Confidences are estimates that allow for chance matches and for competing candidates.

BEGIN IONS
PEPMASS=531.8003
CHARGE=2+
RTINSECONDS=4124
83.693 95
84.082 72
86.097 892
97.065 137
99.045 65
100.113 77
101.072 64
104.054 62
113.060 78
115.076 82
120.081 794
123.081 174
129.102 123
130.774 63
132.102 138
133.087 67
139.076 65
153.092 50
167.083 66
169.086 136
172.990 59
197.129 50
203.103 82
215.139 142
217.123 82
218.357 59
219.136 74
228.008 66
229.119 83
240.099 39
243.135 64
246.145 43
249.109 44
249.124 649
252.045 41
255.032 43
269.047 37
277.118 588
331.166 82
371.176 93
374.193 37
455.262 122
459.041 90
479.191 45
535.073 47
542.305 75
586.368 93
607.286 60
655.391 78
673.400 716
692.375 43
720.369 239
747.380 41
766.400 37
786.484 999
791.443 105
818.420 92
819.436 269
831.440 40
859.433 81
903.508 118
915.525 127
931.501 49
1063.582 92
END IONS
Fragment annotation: 132.102: y1 +I, 586.368: y5, 673.400: y6 +S, 786.484: y7 +I, 915.525: y8 +E, 277.118: b2 +FE, 747.380: b6, 374.193: b6^2, 818.420: b7 +A, 931.501: b8 +L, 655.391: y6-18, 249.124: a2, 903.508: a8, 215.139: internal-EI-28, 243.135: internal-EI, 86.097: imm. L/I, 120.081: imm. F
ID: FEISNRALI
How sure: 99%
PTMs: none
Precursor error: -0.8 ppm
Explained intensity: 60%
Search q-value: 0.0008
Protein: Sorting nexin-29 (SNX29, Q8TEQ0)
Residues the ladder does not order: N5-R6

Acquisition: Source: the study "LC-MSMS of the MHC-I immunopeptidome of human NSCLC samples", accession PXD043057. The sample was taken from Homo sapiens. Sample details: material: lung tumor tissue; clinical group: non-small cell lung carcinoma; extract: MHC class I immunoprecipitation (W6/32), eluted peptides. The spectra come from peptides that were not subjected to protease digestion. The instrument used was orbitrap.